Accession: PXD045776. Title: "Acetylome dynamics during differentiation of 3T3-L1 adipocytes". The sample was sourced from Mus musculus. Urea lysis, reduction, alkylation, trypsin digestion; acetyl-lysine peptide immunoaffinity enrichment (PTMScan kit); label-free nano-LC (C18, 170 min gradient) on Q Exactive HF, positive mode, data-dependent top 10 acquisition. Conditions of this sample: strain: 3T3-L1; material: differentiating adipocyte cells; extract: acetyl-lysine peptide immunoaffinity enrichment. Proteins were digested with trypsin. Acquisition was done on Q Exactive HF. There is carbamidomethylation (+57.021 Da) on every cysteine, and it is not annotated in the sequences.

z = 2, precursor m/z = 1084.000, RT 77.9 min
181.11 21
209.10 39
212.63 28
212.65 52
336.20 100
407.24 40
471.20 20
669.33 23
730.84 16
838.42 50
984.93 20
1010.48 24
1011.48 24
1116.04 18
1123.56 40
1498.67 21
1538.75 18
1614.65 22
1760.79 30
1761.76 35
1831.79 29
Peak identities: 336.20 b3, 838.42 y6, 1123.56 y9, 407.24 b4, 209.10 internal-HA, 1760.79 y14, 1831.79 y15, 1011.48 y8 isotope, 1010.48 y8, 669.33 b6, 1498.67 y12, 181.11 internal-HA-CO, 471.20 internal-HAFD, 984.93 y16++
Sequence: VVHAFDMEDLGDK[Acetyl]AVYCR
Est. probability: 0.90
Lower-ranked matches: n/a
PTMs: acetylation on K13
Cleavages seen: 7 of 17
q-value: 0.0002